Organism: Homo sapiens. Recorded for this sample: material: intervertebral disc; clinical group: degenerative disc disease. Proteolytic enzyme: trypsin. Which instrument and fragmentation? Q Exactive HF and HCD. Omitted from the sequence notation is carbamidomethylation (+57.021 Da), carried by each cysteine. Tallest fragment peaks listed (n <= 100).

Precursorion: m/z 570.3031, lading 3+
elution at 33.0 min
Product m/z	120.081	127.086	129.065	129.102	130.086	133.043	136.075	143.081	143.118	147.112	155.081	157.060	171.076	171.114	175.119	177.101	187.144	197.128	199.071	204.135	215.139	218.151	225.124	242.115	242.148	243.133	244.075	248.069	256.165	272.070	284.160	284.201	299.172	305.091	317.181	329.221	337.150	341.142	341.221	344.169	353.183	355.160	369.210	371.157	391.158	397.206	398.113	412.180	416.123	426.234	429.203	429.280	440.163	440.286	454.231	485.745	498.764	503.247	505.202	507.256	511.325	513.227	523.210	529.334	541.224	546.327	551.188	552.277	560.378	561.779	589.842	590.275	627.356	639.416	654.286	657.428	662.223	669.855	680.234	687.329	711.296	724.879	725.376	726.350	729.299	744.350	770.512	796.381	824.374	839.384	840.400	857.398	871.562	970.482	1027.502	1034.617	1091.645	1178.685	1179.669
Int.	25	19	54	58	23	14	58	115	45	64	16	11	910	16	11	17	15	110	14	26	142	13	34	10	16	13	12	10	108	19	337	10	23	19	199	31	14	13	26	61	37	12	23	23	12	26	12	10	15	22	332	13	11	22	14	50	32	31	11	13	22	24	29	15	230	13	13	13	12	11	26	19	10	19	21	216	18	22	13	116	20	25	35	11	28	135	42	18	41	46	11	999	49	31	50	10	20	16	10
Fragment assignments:
147.112	y1 +K
218.151	y2 +A
560.378	y5 +TK(+14.02)V
657.428	y6 +P
329.221	y6^2
770.512	y7 +L
871.562	y8 +T
1034.617	y9 +Y
1091.645	y10 +G
546.327	y10^2
1178.685	y11 +S
589.842	y11^2
669.855	y12^2 +C
243.133	b2 +EI
129.102	y1-H2O
130.086	y1-NH3
639.416	y6-H2O
724.879	y13-H2O^2
725.376	y13-NH3^2
225.124	b2-H2O
353.183	b3-H2O
215.139	a2
133.043	immonium C(cam)
136.075	immonium Y
Proposed peptide: EIQCSGYTLPTK(+14.02)VAK
How sure: high, 85%
Alternative assignments: none
Mods: methylation on K12; Elemental formula: C75H125N19O24S; Monoisotopic mass: 1707.8866 Da; Error: +0.5 ppm; From protein: Cartilage intermediate layer protein 1 (CILP, O75339); Precursor neutral mass: 1707.887 Da